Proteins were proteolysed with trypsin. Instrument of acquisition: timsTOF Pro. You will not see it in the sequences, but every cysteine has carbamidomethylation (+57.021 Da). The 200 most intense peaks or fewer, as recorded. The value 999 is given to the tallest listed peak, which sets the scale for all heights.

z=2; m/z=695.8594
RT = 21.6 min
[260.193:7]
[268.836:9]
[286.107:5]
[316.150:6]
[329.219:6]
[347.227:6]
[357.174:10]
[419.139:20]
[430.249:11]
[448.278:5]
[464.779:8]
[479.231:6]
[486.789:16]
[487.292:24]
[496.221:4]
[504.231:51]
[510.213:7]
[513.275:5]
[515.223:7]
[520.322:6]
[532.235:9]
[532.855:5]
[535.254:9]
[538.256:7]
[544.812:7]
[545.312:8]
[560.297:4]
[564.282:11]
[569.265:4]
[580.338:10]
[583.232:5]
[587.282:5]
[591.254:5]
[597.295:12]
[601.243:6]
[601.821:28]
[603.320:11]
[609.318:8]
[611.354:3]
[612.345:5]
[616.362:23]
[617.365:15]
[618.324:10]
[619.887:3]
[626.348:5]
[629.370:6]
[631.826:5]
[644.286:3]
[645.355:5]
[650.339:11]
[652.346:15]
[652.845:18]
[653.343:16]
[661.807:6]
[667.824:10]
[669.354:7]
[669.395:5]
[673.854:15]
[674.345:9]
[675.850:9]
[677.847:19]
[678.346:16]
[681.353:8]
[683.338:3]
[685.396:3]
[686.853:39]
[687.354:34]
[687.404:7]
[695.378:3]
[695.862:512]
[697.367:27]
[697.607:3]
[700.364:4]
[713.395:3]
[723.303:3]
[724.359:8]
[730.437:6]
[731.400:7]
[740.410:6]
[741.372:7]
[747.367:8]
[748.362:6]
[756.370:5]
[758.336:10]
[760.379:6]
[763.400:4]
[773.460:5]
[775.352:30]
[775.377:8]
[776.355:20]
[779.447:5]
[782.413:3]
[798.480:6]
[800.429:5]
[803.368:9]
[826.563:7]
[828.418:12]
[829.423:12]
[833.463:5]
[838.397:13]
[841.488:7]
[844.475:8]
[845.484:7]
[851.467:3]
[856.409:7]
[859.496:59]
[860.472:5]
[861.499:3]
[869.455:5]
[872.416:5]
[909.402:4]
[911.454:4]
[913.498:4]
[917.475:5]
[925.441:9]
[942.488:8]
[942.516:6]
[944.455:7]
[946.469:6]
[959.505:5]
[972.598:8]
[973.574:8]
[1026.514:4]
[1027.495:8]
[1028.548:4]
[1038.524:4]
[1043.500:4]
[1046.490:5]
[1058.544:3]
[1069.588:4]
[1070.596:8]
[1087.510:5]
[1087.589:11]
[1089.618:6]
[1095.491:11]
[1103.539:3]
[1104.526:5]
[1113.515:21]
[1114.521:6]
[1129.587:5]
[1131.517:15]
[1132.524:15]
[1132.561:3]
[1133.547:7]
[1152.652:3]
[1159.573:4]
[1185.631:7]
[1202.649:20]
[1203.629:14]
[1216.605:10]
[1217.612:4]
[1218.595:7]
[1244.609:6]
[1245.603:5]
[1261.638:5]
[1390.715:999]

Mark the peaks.
  260.193 y2
  347.227 y3
  448.278 y4
  616.362 y6
  859.496 y8
  430.249 y8^2
  486.789 y9^2
  1087.589 y10
  1202.649 y11
  601.821 y11^2
  652.346 y12^2
  419.139 b4
  775.352 b7
  872.416 b8
  1131.517 b11
  1244.609 b12
  329.219 y3-H2O
  841.488 y8-H2O
  1069.588 y10-H2O
  1070.596 y10-NH3
  286.107 b3-H2O
  601.243 b6-H2O
  758.336 b7-NH3
  925.441 b9-H2O
  1113.515 b11-H2O
  1216.605 a12
  686.853 precursor-H2O^2
  695.862 precursor^2
  1390.715 precursor
  617.365 y6+i
  652.845 y12^2+i
  653.343 y12^2+2i
  687.354 precursor-H2O^2+i
  776.355 b7+i
  1114.521 b11-H2O+i
  1132.524 b11+i
  1217.612 a12+i
  1245.603 b12+i

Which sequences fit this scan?
1. STDDISRPATSLK (confidence 99%)

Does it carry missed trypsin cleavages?
No site was missed.

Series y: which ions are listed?
y2, y3, y4, y6, y8, y9, y10, y11 and y12.

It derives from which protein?
Collagen alpha-3(VI) chain isoform X1 (LOC106581666, A0A1S3NVS2, Salmo salar), residues 958 to 970; number of other genes with the same peptide: 1.

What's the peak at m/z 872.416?
Identity of m/z 872.416: b8 - the first 8 residues (STDDISRP), charge 1+.